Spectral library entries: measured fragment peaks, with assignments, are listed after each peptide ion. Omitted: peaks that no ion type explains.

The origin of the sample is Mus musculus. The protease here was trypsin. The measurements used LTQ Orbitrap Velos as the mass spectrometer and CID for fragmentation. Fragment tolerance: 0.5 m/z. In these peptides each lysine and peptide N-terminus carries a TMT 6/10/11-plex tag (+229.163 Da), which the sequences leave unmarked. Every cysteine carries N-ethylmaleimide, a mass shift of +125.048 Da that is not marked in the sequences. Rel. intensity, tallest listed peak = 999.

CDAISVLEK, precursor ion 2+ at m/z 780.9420
376.3	372	y1+
458.2	128	b1+
505.3	244	y2+
573.3	900	b2+
574.3	118	b2+ isotope
618.4	475	y3+
644.3	321	b3+
717.5	231	y4+
757.3	533	b4+
772.0	456	precursor-H2O++
804.5	489	y5+
844.5	195	b5+
917.6	330	y6+
925.5	237	b6-H2O+
943.4	238	b6+
988.6	999	y7+
989.6	188	y7+ isotope
1056.5	442	b7+
1057.5	236	b7+ isotope
1103.6	254	y8+
1185.5	358	b8+
Confidence: very strong